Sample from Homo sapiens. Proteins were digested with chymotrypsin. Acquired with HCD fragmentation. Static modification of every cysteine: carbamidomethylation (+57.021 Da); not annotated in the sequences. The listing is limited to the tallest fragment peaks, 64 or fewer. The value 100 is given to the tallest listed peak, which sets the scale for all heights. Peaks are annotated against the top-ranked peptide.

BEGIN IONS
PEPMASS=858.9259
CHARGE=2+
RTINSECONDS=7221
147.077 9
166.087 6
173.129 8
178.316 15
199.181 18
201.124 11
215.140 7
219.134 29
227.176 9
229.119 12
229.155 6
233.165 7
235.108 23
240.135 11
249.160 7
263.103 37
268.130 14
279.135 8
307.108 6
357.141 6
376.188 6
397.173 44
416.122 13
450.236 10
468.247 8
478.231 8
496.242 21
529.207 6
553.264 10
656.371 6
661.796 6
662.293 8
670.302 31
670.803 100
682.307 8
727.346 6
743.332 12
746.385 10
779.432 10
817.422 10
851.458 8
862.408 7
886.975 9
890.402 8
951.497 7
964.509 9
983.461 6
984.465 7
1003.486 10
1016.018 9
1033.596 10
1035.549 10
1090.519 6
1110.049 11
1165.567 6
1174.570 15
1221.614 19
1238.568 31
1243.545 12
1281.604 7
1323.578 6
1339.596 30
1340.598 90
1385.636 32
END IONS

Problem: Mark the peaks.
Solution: 201.124 (y2-H2O), 219.134 (y2), 240.135 (a3), 268.130 (b3), 376.188 (int DFI), 397.173 (b4), 468.247 (a5), 478.231 (b5-H2O), 496.242 (b5), 553.264 (b6), 682.307 (b7), 779.432 (y7), 964.509 (y9), 1035.549 (y10), 1221.614 (y12), 1238.568 (b13), 1385.636 (b14)

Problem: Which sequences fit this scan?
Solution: [Gln->pyro-Glu]-QGVEVGEAGQGKDFISL - 99%